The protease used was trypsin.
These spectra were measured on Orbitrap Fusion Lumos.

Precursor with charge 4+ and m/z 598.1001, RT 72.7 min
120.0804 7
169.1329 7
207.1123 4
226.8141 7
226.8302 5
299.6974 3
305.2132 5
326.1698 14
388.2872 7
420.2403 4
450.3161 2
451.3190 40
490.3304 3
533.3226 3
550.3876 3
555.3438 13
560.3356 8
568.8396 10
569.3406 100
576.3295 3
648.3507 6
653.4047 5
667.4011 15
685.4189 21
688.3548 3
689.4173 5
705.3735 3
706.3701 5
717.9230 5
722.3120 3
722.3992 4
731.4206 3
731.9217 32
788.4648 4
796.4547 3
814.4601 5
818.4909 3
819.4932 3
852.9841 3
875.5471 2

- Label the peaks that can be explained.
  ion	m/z
imm F	120.08
y2++	299.70
intact tag	305.21
PVE internal	326.17
b1	420.24
y1	451.32
GK(+304.21) internal	490.33
b2	533.32
b5-H2O++	560.34
b5++	569.34
b3	648.35
b7++	667.40
y3	685.42
b4	705.37
b8++	731.92
b9++	788.46
y4-H2O	796.45
y4	814.46
b10++	852.98

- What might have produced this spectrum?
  {"(+304.21)-DLDGK(+304.21)PVELESFK(+304.21)": "near certain, 99%"}

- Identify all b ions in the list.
  b1, b2, b3, b4, b5, b7, b8, b9 and b10.

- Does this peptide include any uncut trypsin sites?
  None.

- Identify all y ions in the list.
  y1, y2, y3 and y4.

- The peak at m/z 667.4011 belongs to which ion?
  mz=667.4011; ion=b7++; description=the first 7 residues (DLDGKPV), charge 2+